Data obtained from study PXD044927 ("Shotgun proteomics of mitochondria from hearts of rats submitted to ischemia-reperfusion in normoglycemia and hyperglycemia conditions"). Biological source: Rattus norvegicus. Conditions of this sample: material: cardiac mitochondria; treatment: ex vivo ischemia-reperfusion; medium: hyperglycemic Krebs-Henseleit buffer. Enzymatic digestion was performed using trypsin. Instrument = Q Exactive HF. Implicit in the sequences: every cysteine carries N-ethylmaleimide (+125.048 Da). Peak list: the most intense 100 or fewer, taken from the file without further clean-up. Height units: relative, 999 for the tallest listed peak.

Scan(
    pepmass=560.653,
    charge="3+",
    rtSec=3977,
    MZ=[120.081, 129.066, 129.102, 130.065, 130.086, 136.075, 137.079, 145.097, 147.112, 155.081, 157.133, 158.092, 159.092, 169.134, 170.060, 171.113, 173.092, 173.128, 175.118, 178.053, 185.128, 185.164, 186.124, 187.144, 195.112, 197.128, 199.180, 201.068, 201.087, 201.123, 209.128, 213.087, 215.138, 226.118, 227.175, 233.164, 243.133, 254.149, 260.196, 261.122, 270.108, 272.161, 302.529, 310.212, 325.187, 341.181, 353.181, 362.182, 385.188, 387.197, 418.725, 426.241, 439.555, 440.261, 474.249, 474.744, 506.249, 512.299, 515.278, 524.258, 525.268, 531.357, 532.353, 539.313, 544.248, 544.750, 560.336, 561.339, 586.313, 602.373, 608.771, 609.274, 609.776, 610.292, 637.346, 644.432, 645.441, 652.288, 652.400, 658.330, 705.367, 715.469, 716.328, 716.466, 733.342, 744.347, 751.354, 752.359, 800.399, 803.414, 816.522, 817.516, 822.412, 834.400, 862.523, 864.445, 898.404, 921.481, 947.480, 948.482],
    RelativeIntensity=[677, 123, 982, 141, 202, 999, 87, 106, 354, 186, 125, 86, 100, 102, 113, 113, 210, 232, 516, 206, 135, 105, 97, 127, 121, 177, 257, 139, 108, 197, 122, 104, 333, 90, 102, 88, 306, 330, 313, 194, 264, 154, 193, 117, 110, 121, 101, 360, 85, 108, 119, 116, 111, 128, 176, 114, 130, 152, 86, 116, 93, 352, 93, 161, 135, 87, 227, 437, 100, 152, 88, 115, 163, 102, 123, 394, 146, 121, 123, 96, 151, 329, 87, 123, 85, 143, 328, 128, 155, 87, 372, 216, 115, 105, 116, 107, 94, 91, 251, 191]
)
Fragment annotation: y1-H2O (129.102); y6 (644.432); y8 (816.522); y1 (147.112); y5 (531.357); LGT-H2O internal (254.149); y7 (715.469); b6 (751.354); y2 (260.196); b8-H2O (947.480); y1-NH3 (130.086); b8-H2O 13C (948.482); LGT internal (272.161); y6 13C (645.441); b6 13C (752.359); y3²⁺ (187.144); y7 13C (716.466); b5 (652.288); b7 (864.445); b6-H2O (733.342)
Top hit: KHGCTVLTALGTILK
Confidence: 0.99
Elemental formula: C75H130N20O21S
Intensity explained: 29%
Bonds covered: 9 of 14
Protein's organism: Rattus norvegicus